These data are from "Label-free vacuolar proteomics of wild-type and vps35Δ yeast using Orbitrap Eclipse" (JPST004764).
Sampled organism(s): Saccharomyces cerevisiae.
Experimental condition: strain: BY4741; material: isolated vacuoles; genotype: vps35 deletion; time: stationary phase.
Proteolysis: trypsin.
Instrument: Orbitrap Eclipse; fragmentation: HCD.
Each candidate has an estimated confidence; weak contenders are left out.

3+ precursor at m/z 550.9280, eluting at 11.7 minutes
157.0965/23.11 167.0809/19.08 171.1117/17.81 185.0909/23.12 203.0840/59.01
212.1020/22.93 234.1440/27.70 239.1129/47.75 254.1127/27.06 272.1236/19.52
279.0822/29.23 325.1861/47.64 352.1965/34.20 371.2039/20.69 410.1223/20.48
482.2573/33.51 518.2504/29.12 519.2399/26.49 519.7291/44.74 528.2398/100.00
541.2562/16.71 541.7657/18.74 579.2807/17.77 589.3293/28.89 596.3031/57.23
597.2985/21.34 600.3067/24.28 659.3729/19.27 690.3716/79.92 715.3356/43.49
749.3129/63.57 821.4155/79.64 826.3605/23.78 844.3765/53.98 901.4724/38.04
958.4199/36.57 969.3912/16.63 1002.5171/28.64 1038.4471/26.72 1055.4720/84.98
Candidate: PSSPLNPNEDTQHSK (secure)
Mods: none; Molecular formula: C68H107N21O27; Calculated mass: 1649.7645 Da; Matched intensity: 55%; Bonds covered: 10 of 14; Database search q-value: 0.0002; Species: Saccharomyces cerevisiae; Neutral mass: 1649.762 Da
What each peak is:
528.24: y9(2+)
1055.47: y9
596.30: b6
844.38: y7
325.19: int. PLN
519.73: y9-NH3(2+)
715.34: y6
958.42: y8
482.26: b5
234.14: y2
254.11: b3-H2O
1038.45: y9-NH3
519.24: y9-H2O(2+)
600.31: y5
826.36: y7-H2O
185.09: b2
157.10: a2
212.10: int. NP
371.20: y3
272.12: b3
167.08: b2-H2O
579.28: b6-NH3